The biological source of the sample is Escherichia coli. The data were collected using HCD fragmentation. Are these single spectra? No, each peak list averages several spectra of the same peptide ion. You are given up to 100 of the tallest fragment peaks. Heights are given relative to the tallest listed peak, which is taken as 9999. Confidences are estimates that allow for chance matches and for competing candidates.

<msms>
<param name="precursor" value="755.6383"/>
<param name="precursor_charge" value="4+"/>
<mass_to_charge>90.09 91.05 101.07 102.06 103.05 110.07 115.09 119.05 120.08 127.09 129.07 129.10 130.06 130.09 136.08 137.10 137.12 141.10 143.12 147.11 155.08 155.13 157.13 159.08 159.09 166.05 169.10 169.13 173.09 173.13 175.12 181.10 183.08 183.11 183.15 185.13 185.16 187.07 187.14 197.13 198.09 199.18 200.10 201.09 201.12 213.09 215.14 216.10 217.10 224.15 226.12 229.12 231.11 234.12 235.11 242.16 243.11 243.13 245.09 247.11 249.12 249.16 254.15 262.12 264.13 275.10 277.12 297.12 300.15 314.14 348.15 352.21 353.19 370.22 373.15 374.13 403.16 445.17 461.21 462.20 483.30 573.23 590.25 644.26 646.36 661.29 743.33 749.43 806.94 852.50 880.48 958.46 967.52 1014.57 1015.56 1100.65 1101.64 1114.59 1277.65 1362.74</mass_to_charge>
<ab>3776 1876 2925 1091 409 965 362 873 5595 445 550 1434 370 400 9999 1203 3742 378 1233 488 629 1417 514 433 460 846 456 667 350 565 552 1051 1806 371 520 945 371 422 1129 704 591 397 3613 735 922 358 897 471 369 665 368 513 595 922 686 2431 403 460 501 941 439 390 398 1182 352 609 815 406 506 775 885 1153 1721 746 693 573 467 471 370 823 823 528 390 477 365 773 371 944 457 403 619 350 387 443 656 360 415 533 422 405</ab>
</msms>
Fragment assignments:
136.08  Y immonium
120.08  F immonium
200.10  b2
101.07  Q immonium
183.08  b2-NH3
129.10  y1-H2O
102.06  E immonium
348.15  FEA internal
462.20  NFEA internal
314.14  b3
661.29  b6
573.23  b5-NH3
300.15  EAV internal
147.11  y1
644.26  b6-NH3
297.12  b3-NH3
130.09  y1-NH3
590.25  b5
743.33  b7-NH3
461.21  b4
173.09  y3-NH3++
Possible sequences:
#1 AQNFEAVAQYQFD(me)FGLR(me)PS(me)VAYLQSK | 60%